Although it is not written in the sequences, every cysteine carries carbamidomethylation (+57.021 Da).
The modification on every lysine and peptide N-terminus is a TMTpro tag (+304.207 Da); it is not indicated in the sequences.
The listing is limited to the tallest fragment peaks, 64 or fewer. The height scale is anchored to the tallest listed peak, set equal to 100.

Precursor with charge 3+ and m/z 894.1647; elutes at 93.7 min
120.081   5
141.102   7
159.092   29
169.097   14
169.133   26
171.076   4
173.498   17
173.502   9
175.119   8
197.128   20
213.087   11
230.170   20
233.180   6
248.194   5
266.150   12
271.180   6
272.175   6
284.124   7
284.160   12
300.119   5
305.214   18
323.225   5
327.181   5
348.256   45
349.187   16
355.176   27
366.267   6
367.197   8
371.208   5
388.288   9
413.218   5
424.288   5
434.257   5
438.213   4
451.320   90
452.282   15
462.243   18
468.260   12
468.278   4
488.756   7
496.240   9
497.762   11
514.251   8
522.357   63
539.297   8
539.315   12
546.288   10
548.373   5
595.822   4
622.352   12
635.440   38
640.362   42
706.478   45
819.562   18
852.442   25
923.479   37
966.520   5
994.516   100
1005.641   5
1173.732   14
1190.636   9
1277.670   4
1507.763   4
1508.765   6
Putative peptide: FSTPDAAPVSTEPAWLALAK
Estimated probability: 0.99
Mods: only the fixed ones; Chemical formula: C112[13C]14H196N24[15N]4O35; Calculated monoisotopic mass: 2679.4769 Da; Explained intensity: 75%; Backbone bonds with an ion: 15 of 19; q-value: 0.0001; Protein match: Capping protein inhibiting regulator of actin dynamics (Cracd, A0ABK0LCY4); Precursor neutral mass: 2679.472 Da
Explained peaks:
- y1 +K, 451.320
- y2 +A, 522.357
- y3 +L, 635.440
- y4 +A, 706.478
- y5 +L, 819.562
- y6 +W, 1005.641
- y8 +PA, 1173.732
- b1 +F, 452.282
- b2 +S, 539.315
- b3 +T, 640.362
- b5 +PD, 852.442
- b6 +A, 923.479
- b7 +A, 994.516
- b9 +PV, 1190.636
- b10 +S, 1277.670
- b12 +TE, 1507.763
- b3-H2O, 622.352
- a1, 424.288
- a7, 966.520
- internal-AP-CO, 141.102
- internal-AP, 169.097
- internal-PV-CO, 169.133
- internal-PV, 197.128
- internal-PD, 213.087
- internal-PVS-H2O, 266.150
- internal-PDA, 284.124
- internal-PVS, 284.160
- internal-PAW, 355.176
- internal-AWL, 371.208
- internal-PAWL, 468.260
- internal-PVSTE, 514.251
- internal-PAWLA, 539.297
- immonium F, 120.081
- immonium W, 159.092
- tag ion, 305.214
- b12 iso1, 1508.765

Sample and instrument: Origin (species): Rattus norvegicus. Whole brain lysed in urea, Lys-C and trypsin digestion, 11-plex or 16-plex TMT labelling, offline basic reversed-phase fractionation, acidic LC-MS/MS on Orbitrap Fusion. Proteolytic enzyme: trypsin. Data were collected with HCD fragmentation on Orbitrap Fusion.